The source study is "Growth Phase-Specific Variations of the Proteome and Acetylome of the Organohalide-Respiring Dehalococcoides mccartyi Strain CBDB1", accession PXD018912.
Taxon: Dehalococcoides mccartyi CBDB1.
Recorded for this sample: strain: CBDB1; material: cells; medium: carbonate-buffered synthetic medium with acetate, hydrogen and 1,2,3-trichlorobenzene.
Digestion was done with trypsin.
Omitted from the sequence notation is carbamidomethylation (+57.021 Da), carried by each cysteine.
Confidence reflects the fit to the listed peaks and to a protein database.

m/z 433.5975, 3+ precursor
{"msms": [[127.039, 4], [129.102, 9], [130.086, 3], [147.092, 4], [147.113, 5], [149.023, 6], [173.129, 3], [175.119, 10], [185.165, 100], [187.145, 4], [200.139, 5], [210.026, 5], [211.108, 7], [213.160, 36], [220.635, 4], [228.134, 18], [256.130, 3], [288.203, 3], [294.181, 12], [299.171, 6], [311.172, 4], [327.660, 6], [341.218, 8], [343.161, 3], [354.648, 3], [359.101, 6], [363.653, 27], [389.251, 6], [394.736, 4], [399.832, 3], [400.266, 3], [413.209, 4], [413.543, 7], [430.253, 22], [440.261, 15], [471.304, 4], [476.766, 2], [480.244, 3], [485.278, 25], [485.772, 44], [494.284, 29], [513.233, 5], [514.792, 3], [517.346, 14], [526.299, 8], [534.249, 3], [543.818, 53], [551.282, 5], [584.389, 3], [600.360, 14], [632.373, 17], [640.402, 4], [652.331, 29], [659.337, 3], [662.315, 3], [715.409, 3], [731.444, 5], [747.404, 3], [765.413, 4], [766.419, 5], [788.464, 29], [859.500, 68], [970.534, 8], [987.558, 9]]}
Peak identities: y(1) (175.119), a(2) (185.165), internal VQ-CO (200.139), b(2) (213.160), internal VQ (228.134), y(2) (288.203), internal VQA (299.171), internal LVQ (341.218), internal AGVD (343.161), y(3) (389.251), y(7)(2+) (394.736), y(8)(2+) (430.253), y(9)-H2O(2+) (485.278), y(9)-NH3(2+) (485.772), y(9)(2+) (494.284), y(4) (517.346), y(10)(2+) (543.818), y(11)(2+) (600.360), y(5) (632.373), y(6) (731.444), b(8)-NH3 (765.413), y(7) (788.464), y(8) (859.500), y(9)-NH3 (970.534), y(9) (987.558)
Candidate peptides: {"VLVQAGVDKTIR": 0.99}
PTMs: none; Formula: C57H103N17O17; Calculated monoisotopic mass: 1297.7718 Da; Matched intensity: 70%; Bonds covered: 11 of 11; Protein: Small ribosomal subunit protein uS13 (rpsM, Q3ZZP9); Residues: 33-44